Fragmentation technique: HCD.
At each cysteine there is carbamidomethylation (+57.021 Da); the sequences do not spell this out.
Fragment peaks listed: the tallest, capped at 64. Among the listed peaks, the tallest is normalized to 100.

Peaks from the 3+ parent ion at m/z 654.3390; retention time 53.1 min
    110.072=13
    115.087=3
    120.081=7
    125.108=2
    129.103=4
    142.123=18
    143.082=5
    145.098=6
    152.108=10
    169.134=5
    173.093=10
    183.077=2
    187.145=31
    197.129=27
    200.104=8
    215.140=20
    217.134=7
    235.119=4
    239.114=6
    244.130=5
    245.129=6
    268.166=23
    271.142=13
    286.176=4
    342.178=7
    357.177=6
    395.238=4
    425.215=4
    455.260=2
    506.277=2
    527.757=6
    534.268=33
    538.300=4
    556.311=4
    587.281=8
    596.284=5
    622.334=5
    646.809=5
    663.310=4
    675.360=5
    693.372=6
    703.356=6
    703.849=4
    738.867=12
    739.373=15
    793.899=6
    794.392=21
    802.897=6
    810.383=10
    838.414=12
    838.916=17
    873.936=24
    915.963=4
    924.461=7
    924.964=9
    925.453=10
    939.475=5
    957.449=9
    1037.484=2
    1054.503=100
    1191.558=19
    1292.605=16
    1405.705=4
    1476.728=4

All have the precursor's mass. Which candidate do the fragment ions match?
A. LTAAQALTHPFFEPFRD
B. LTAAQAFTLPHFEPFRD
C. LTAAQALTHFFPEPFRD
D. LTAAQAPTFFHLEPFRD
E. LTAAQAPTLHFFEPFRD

(A)
b and y ions that find a matching peak: 21 for A, 14 for B, 19 for C, 13 for D and 15 for E.

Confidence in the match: confident
Interpreted peaks:
m/z 1054.503: y8
m/z 534.268: y4
m/z 187.145: a2
m/z 197.129: b2-H2O
m/z 873.936: y15++
m/z 268.166: b3-H2O
m/z 794.392: y13-NH3++
m/z 215.140: b2
m/z 1191.558: y9
m/z 838.916: y14++ 13C
m/z 1292.605: y10
m/z 739.373: y12++ 13C
m/z 110.072: immonium H
m/z 271.142: internal AAQ
m/z 838.414: y14++
m/z 738.867: y12++
m/z 173.093: internal TA
m/z 810.383: y6
m/z 924.964: y16++ 13C
m/z 957.449: y7
m/z 587.281: y9-H2O++
m/z 200.104: internal AQ
m/z 924.461: y16++
m/z 217.134: internal PF-CO
m/z 120.081: immonium F
m/z 342.178: internal AAQA
m/z 239.114: internal TH
m/z 793.899: y13-H2O++
m/z 802.897: y13++
m/z 245.129: internal PF
m/z 527.757: y8++
m/z 703.356: y11++
m/z 145.098: internal TA-CO
m/z 596.284: y9++
m/z 646.809: y10++
m/z 143.082: internal AA
m/z 244.130: internal TAA
m/z 235.119: internal HP
m/z 538.300: b6-H2O
m/z 1405.705: y11
m/z 663.310: y5
m/z 286.176: b3
m/z 556.311: b6
m/z 1476.728: y12
m/z 115.087: internal AA-CO
m/z 1037.484: y8-NH3